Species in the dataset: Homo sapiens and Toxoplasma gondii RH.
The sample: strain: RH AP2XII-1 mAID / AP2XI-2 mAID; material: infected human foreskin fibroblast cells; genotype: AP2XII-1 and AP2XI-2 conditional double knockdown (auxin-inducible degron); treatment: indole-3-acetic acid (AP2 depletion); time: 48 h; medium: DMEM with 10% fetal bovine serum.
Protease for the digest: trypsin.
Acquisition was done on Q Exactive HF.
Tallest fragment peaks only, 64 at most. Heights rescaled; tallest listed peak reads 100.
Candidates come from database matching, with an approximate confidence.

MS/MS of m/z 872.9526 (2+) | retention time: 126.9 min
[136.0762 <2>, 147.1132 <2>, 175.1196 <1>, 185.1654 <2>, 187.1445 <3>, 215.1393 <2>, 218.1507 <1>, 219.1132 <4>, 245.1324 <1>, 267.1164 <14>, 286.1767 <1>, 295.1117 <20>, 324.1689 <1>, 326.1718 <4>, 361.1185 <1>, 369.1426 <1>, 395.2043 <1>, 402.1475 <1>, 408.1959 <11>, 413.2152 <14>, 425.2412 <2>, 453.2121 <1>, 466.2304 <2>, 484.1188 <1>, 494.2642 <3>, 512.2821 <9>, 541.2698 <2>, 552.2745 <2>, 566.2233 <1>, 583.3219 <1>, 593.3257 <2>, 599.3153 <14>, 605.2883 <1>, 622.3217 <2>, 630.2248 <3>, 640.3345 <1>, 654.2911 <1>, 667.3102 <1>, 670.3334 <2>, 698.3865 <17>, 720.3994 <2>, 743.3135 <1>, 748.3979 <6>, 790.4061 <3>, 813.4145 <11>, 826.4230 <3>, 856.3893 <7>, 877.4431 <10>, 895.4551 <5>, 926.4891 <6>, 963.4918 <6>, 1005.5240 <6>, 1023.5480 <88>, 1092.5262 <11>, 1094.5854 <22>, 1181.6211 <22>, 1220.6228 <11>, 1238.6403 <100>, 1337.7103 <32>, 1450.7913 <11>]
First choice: YMLVGSAPLDVSVHEK (prob. 99%)
Elemental formula: C78H125N19O24S; Calculated mass: 1743.8866 Da; Precursor mass error: +2.3 ppm; Matched intensity: 80%; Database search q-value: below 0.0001; Taxon: Toxoplasma gondii; Measured neutral mass: 1743.891 Da
Explained peaks:
mz,ion
147.1132,y1
413.2152,y3
512.2821,y4
599.3153,y5
698.3865,y6
813.4145,y7
926.4891,y8
1023.5480,y9
1094.5854,y10
1181.6211,y11
1238.6403,y12
1337.7103,y13
1450.7913,y14
295.1117,b2
408.1959,b3
395.2043,y3-H2O
1220.6228,y12-H2O
267.1164,a2
245.1324,int ML
286.1767,int VSV
324.1689,int SVH
326.1718,int PLD
425.2412,int PLDV
453.2121,int SVHE
136.0762,imm. Y